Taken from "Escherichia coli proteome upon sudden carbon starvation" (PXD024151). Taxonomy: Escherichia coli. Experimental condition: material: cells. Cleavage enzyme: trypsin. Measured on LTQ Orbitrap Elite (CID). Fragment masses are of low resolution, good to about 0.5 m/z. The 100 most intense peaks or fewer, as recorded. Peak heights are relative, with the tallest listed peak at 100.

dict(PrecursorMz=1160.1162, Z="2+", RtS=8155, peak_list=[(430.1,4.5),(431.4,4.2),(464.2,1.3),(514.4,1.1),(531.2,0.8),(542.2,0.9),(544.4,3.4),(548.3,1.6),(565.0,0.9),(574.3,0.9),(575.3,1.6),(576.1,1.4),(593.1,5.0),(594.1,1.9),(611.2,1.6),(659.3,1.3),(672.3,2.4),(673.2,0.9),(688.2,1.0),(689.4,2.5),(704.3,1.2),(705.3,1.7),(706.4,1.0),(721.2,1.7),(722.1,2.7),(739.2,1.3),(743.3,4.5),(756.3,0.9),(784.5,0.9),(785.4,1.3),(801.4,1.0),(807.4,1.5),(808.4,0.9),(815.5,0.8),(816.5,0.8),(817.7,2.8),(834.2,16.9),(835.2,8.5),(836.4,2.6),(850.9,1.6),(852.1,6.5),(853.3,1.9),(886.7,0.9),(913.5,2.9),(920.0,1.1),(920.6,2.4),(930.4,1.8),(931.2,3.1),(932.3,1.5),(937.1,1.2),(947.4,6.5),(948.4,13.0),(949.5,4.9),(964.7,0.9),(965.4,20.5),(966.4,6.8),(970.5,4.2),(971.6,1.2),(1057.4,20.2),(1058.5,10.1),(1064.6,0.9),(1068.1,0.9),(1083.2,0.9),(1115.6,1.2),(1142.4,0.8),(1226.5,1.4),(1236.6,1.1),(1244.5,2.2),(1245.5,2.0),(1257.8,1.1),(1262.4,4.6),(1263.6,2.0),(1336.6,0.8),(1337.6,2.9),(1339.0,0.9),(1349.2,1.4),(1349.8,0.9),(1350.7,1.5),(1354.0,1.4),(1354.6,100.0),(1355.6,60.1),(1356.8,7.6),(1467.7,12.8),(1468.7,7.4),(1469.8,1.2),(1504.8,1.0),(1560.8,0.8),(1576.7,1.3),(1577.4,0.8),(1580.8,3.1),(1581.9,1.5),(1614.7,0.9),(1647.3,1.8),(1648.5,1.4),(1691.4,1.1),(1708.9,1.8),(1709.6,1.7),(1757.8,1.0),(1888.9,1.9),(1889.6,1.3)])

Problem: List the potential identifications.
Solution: EFNGYQIIPTVSGGLAQIQQR (0.99)

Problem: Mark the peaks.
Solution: 544.4 y4, 672.3 y5 +Q, 743.3 y6 +A, 913.5 y8 +GL, 970.5 y9 +G, 1057.4 y10 +S, 1354.6 y13 +PTV, 1467.7 y14 +I, 1580.8 y15 +I, 852.1 b7, 965.4 b8 +I, 1262.4 b11 +PTV, 1337.6 y13-NH3, 430.1 b4-H2O, 593.1 b5-H2O, 722.1 b6-NH3, 834.2 b7-H2O, 947.4 b8-H2O, 948.4 b8-NH3, 1244.5 b11-H2O, 673.2 y5 iso1, 853.3 b7 iso1, 949.5 b8-NH3 iso1, 966.4 b8 iso1, 971.6 y9 iso1, 1058.5 y10 iso1, 1355.6 y13 iso1, 1468.7 y14 iso1, 1581.9 y15 iso1

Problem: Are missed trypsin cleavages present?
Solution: It has none.